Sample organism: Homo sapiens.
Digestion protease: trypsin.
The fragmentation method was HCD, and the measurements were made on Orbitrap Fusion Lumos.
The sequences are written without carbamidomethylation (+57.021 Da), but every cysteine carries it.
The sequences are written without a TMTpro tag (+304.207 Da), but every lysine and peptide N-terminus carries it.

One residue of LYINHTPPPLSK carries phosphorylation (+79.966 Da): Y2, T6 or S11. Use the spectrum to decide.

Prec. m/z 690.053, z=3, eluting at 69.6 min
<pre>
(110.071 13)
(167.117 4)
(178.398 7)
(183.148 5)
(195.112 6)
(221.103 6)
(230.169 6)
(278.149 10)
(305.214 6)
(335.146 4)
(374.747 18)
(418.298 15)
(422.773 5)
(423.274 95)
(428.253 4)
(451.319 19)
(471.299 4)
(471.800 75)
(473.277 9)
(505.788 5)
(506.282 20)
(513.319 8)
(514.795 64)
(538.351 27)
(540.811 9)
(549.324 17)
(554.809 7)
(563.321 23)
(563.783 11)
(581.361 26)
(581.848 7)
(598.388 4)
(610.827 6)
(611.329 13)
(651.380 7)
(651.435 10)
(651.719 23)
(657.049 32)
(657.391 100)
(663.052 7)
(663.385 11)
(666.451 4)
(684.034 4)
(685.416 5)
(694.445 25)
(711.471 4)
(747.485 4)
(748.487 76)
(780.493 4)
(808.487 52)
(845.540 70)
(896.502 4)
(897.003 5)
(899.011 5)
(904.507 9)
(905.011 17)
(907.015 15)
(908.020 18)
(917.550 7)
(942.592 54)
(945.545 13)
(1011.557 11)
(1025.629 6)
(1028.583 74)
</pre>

Localized to T6: LYINHT(ph)PPPLSK. The site that agrees with b2 at 581.361, b3 at 694.445 and b4 at 808.487 is T6 and not Y2. Putting the modification on T6 matches y5²⁺ at 423.274, y6²⁺ at 471.800 and y4 at 748.487; putting it on S11 does not.

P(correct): 99%
Labelled peaks:
451.319: y1
538.351: y2
651.435: y3
748.487: y4
374.747: y4²⁺
845.540: y5
423.274: y5²⁺
942.592: y6
471.800: y6²⁺
418.298: b1
581.361: b2
694.445: b3
808.487: b4
945.545: b5
473.277: b5²⁺
563.783: b6²⁺
1025.629: y7-H3PO4
513.319: y7-H3PO4²⁺
581.848: y8-H3PO4²⁺
1028.583: b6-H3PO4
514.795: b6-H3PO4²⁺
563.321: b7-H3PO4²⁺
666.451: a3
780.493: a4
917.550: a5
657.391: p-H3PO4³⁺
167.117: int(PP-CO)
195.112: int(PP)
110.071: imm H
305.214: tag ion